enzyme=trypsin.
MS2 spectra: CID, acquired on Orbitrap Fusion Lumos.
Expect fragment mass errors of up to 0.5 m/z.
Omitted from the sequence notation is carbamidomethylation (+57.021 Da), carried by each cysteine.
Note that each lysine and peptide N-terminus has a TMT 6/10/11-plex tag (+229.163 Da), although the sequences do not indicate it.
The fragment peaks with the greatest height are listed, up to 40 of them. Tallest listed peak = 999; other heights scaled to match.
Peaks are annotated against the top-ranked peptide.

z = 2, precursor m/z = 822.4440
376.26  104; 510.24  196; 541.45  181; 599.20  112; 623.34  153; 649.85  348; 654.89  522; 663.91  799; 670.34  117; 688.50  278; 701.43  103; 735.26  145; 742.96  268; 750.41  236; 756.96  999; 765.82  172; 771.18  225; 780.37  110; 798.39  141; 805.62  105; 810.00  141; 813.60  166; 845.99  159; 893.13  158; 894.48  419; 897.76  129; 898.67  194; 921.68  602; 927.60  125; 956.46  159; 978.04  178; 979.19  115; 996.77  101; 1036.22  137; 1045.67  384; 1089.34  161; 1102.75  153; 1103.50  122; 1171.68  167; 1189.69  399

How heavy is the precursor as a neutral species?
It comes to 1642.873 Da, via (m/z − 1.00728) × 2.

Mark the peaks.
b3 (541.45), y5 (599.20), b10++ (663.91), b4 (688.50), b11++ (756.96), precursor-H2O++ (813.60), b6-H2O (898.67), y8 (956.46), b7 (1045.67), b8 (1102.75), y9 (1103.50), b9-H2O (1171.68), b9 (1189.69)

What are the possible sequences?
VLVFPMEGSHWL
Estimated confidence: 99%
Other candidates: none close

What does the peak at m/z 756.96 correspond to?
m/z: 756.96 | Ion: b11++ | Description: the first 11 residues (VLVFPMEGSHW), charge 2+